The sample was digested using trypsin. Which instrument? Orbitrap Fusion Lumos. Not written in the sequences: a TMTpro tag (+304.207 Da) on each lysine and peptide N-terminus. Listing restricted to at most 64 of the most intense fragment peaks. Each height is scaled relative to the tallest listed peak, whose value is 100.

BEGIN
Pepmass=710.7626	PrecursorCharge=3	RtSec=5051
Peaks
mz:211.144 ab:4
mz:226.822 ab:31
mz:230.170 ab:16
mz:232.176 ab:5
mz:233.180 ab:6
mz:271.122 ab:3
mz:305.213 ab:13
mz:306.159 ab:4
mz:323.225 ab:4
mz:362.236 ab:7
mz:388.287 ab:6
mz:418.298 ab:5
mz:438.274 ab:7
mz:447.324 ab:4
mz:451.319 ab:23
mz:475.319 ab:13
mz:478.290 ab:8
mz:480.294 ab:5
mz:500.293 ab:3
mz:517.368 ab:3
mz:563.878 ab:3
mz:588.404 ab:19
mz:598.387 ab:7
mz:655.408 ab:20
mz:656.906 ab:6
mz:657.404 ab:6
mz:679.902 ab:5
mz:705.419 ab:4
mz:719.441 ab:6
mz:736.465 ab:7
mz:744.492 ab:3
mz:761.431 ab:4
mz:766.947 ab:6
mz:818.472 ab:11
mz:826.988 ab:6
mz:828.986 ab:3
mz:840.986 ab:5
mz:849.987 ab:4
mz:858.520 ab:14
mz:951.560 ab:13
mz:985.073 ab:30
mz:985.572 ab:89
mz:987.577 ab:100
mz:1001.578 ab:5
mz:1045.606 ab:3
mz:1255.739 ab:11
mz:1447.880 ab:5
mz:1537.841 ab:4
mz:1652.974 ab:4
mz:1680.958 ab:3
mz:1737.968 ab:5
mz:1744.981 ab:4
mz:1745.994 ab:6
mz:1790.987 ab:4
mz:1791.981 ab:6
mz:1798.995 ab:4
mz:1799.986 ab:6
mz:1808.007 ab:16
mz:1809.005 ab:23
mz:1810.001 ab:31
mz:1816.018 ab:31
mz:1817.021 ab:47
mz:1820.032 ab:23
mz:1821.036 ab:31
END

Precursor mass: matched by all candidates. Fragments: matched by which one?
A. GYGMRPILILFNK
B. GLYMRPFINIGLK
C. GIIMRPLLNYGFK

(C)
A count of matched b and y ions gives 2 for A, 3 for B and 13 for C.

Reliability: very strong
Annotated peaks: 305.213 [cleaved tag], 362.236 [b1+], 438.274 [b5++], 447.324 [a2+], 451.319 [y1+], 475.319 [b2+], 478.290 [b6-NH3++], 588.404 [b3+], 598.387 [y2+], 655.408 [y3+], 656.906 [b9++], 657.404 [b9++ isotope], 719.441 [b4+], 766.947 [b11++], 818.472 [y4+], 858.520 [b5-NH3+], 1045.606 [y6+], 1255.739 [y8+]